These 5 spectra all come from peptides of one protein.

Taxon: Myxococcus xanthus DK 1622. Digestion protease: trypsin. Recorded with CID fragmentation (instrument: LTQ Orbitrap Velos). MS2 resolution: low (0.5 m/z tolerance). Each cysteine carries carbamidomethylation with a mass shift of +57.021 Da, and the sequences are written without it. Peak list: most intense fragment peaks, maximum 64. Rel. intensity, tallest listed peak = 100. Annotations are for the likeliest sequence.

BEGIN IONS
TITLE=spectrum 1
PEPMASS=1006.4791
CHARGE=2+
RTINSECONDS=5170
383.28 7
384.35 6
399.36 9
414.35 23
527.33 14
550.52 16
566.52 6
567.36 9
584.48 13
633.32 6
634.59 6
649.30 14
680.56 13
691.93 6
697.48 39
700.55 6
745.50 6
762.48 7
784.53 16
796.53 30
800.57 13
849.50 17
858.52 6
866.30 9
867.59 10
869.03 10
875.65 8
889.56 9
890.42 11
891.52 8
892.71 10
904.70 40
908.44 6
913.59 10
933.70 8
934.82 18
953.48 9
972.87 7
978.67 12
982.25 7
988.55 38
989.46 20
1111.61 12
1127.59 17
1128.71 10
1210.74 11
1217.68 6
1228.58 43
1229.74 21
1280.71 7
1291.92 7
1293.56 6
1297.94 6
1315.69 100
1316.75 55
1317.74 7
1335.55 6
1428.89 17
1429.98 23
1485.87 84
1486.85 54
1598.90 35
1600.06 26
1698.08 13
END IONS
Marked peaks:
| m/z | ion |
|---|---|
| 414.35 | b4+ |
| 527.33 | b5+ |
| 550.52 | y4+ |
| 566.52 | b6-H2O+ |
| 567.36 | b6-NH3+ |
| 584.48 | b6+ |
| 649.30 | y5+ |
| 680.56 | b7-NH3+ |
| 697.48 | b7+ |
| 784.53 | b8+ |
| 796.53 | y6+ |
| 849.50 | y15++ |
| 867.59 | b9-H2O+ |
| 869.03 | b16++ |
| 904.70 | b17++ or y16-H2O++ |
| 913.59 | y16++ |
| 1127.59 | y9+ |
| 1128.71 | y9+ 13C |
| 1210.74 | y10-H2O+ |
| 1228.58 | y10+ |
| 1229.74 | y10+ 13C |
| 1315.69 | y11+ |
| 1316.75 | y11+ 13C |
| 1428.89 | y12+ |
| 1485.87 | y13+ |
| 1486.85 | y13+ 13C |
| 1598.90 | y14+ |
| 1600.06 | y14+ 13C |
| 1698.08 | y15+ |
Possible identities:
* DAQVLGLSTDSEFVHHAW 99%

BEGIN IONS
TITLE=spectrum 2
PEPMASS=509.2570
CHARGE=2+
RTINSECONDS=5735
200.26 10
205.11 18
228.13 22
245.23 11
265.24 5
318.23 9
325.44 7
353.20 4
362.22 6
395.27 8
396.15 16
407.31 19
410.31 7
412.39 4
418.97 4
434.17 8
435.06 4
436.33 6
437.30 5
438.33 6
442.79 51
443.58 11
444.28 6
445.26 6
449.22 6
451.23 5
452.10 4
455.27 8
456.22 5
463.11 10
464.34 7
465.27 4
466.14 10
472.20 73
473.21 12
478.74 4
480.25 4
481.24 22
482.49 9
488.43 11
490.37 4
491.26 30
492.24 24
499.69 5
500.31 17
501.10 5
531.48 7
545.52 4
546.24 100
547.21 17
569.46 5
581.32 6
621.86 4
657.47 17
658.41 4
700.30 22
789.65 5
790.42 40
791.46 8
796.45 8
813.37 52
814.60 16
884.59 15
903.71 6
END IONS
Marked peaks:
| m/z | ion |
|---|---|
| 200.26 | a2+ |
| 205.11 | y2+ |
| 228.13 | b2+ |
| 318.23 | y3+ |
| 444.28 | a4+ |
| 449.22 | y4+ |
| 455.27 | b4-NH3+ |
| 472.20 | b4+ |
| 473.21 | b4+ 13C |
| 500.31 | parent-H2O++ |
| 546.24 | y5+ |
| 547.21 | y5+ 13C |
| 700.30 | b6+ |
| 790.42 | y7+ |
| 791.46 | y7+ 13C |
| 796.45 | b7-NH3+ |
| 813.37 | b7+ |
| 884.59 | b8+ |
Possible identities:
* NLPFPMLAD 99%

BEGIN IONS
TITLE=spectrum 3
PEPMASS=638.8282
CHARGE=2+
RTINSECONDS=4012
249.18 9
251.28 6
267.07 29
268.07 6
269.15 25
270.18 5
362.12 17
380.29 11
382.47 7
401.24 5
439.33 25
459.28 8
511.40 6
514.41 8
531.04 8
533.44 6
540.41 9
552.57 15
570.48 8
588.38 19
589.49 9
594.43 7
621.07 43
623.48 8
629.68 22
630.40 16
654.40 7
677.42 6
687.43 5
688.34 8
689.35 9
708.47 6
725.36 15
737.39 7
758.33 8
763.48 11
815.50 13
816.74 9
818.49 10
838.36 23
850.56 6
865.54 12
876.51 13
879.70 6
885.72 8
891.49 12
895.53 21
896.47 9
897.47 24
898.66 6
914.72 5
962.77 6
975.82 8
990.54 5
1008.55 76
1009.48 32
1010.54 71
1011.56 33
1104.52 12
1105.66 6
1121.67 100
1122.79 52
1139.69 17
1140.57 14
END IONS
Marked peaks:
| m/z | ion |
|---|---|
| 249.18 | b2-H2O+ |
| 251.28 | y2-H2O+ |
| 267.07 | b2+ |
| 269.15 | y2+ |
| 362.12 | b3-H2O+ |
| 380.29 | b3+ |
| 382.47 | y3+ |
| 439.33 | y4+ |
| 540.41 | b4+ |
| 552.57 | y5+ |
| 570.48 | y10++ |
| 623.48 | y6+ |
| 629.68 | parent-H2O++ |
| 654.40 | b5+ |
| 708.47 | b6-NH3+ |
| 725.36 | b6+ |
| 737.39 | y7+ |
| 838.36 | b7+ |
| 895.53 | b8+ |
| 896.47 | b8+ 13C |
| 897.47 | y8+ |
| 898.66 | y8+ 13C |
| 990.54 | b9-H2O+ |
| 1008.55 | b9+ |
| 1009.48 | b9+ 13C |
| 1010.54 | y9+ |
| 1011.56 | y9+ 13C |
| 1104.52 | b10-NH3+ |
| 1105.66 | b10-NH3+ 13C |
| 1121.67 | b10+ |
| 1122.79 | b10+ 13C |
| 1139.69 | y10+ |
| 1140.57 | y10+ 13C |
Possible identities:
* HELCNALGILH 99%

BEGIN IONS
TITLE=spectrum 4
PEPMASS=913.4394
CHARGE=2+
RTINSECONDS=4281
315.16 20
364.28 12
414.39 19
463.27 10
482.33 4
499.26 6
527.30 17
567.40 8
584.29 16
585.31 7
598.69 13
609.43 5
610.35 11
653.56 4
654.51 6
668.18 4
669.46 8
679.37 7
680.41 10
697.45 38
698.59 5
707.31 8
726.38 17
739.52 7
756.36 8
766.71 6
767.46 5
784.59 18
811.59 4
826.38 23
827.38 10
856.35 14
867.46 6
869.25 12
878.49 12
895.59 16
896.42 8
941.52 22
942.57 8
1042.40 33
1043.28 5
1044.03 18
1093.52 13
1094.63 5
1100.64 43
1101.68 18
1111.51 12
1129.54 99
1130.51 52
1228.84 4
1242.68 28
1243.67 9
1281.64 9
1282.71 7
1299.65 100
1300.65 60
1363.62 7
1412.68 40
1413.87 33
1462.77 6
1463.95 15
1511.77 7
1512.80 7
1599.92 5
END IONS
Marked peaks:
| m/z | ion |
|---|---|
| 315.16 | b3+ |
| 364.28 | y3+ |
| 414.39 | b4+ |
| 463.27 | y4+ |
| 499.26 | a5+ |
| 527.30 | b5+ |
| 567.40 | b6-NH3+ |
| 584.29 | b6+ |
| 585.31 | b6+ 13C |
| 610.35 | y5+ |
| 669.46 | a7+ |
| 679.37 | b7-H2O+ |
| 680.41 | b7-NH3+ |
| 697.45 | b7+ |
| 698.59 | b7+ 13C |
| 739.52 | y6+ |
| 756.36 | y14++ |
| 784.59 | b8+ |
| 811.59 | y15-H2O++ |
| 826.38 | y7+ |
| 827.38 | y7+ 13C |
| 867.46 | b9-H2O+ |
| 869.25 | b16++ |
| 941.52 | y8+ |
| 942.57 | y8+ 13C |
| 1042.40 | y9+ |
| 1043.28 | y9+ 13C |
| 1111.51 | y10-H2O+ |
| 1129.54 | y10+ |
| 1130.51 | y10+ 13C |
| 1242.68 | y11+ |
| 1243.67 | y11+ 13C |
| 1281.64 | y12-H2O+ |
| 1282.71 | y12-H2O+ 13C |
| 1299.65 | y12+ |
| 1300.65 | y12+ 13C |
| 1363.62 | b13+ |
| 1412.68 | y13+ |
| 1413.87 | y13+ 13C |
| 1462.77 | b14+ |
| 1511.77 | y14+ |
| 1512.80 | y14+ 13C |
| 1599.92 | b15+ |
Possible identities:
* DAQVLGLSTDSEFVHHA 99%

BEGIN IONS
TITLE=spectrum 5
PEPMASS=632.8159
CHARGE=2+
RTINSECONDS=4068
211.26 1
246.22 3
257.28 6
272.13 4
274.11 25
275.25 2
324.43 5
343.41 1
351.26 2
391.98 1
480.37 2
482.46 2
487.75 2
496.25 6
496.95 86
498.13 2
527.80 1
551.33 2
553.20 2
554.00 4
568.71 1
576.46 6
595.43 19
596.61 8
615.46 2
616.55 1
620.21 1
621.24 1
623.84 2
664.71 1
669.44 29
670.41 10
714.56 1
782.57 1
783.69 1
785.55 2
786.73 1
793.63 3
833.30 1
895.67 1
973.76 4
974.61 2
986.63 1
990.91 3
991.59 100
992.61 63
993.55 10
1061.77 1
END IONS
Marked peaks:
| m/z | ion |
|---|---|
| 246.22 | a2+ |
| 274.11 | b2+ |
| 480.37 | y4+ |
| 496.25 | y9++ |
| 551.33 | y5+ |
| 576.46 | y10++ |
| 623.84 | parent-H2O++ |
| 793.63 | y7+ |
| 991.59 | y9+ |
| 992.61 | y9+ 13C |
Possible identities:
* ICPTEIAEFGK 99%

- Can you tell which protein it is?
  Alkyl hydroperoxide reductase C (ahpC, Q1DC07).

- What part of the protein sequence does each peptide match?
  ICPTEIAEFGK (50-60), DAQVLGLSTDSEFVHHA (69-85), DAQVLGLSTDSEFVHHAW (69-86), NLPFPMLAD (95-103), HELCNALGILH (106-116).

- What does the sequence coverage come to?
  Of 184 residues, they cover 49 (27%).